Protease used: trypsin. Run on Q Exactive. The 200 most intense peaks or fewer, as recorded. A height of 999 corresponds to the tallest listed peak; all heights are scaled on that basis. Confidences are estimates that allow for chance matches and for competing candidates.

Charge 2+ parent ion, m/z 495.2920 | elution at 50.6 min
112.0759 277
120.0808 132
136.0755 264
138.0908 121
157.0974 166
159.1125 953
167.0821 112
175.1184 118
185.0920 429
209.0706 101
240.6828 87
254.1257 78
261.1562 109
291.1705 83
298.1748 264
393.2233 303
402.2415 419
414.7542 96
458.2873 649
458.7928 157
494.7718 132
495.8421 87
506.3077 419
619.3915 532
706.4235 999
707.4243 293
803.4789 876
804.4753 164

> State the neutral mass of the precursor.
988.569 Da, found by subtracting 1.00728 from the m/z and multiplying the difference by 2.

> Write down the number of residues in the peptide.
9 residues.

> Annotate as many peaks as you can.
175.1184 y1+, 393.2233 y3+, 506.3077 y4+, 619.3915 y5+, 706.4235 y6+, 803.4789 y7+, 402.2415 y7++, 159.1125 a2+, 157.0974 int PS-CO, 167.0821 int PS-H2O, 185.0920 int PS, 298.1748 int PSL, 120.0808 imm F, 707.4243 y6+ iso1, 804.4753 y7+ iso1

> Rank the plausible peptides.
1) SVPSLLFAR	0.99

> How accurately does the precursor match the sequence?
m/z calculated: 495.2926. Resulting error: -1.1 ppm.

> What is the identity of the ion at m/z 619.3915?
The m/z 619.3915 peak is y5+, meaning the last 5 residues (LLFAR), charge 1+.